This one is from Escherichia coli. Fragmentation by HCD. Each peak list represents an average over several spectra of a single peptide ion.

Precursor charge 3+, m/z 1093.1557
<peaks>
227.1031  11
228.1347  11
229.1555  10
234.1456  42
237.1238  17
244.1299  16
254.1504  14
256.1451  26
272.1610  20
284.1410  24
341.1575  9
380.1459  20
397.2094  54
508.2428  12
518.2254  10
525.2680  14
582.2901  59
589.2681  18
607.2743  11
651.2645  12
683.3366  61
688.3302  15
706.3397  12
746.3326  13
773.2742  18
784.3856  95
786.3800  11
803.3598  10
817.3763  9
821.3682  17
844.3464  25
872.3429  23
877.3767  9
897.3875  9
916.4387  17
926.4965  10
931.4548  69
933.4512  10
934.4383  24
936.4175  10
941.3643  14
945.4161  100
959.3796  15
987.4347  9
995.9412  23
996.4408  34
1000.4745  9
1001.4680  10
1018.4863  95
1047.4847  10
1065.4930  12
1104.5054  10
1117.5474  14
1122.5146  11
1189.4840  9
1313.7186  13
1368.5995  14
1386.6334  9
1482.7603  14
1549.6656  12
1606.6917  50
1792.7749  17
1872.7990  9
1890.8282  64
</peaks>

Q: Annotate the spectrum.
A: 234.15 is y2+ | 397.21 is y3+ | 525.27 is y4+ | 582.29 is y5+ | 683.34 is y6+ | 784.39 is y7+ | 931.45 is y8+ | 1018.49 is y9+ | 1117.55 is y10+ | 272.16 is b3+ | 607.27 is b6+ | 706.34 is b7+ | 821.37 is b8+ | 1065.49 is b10+ | 1122.51 is b11+ | 1386.63 is b13+ | 508.24 is y4-NH3+ | 1000.47 is y9-H2O+ | 1001.47 is y9-NH3+ | 254.15 is b3-H2O+ | 589.27 is b6-H2O+ | 688.33 is b7-H2O+ | 803.36 is b8-H2O+ | 916.44 is b9-H2O+ | 1047.48 is b10-H2O+ | 1104.51 is b11-H2O+ | 256.15 is internal PW-CO | 284.14 is internal PW | 341.16 is internal PWG | 380.15 is internal TYD

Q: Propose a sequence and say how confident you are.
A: AVTYDGVDLMGYTPWGCIDCVSFTTGQYSK (99%)

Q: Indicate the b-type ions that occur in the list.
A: b3, b6, b7, b8, b10, b11 and b13.

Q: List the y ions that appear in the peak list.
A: y2, y3, y4, y5, y6, y7, y8, y9 and y10.

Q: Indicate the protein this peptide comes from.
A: 6-phospho-beta-glucosidase BglA (bglA, Q46829), residues 411 to 440.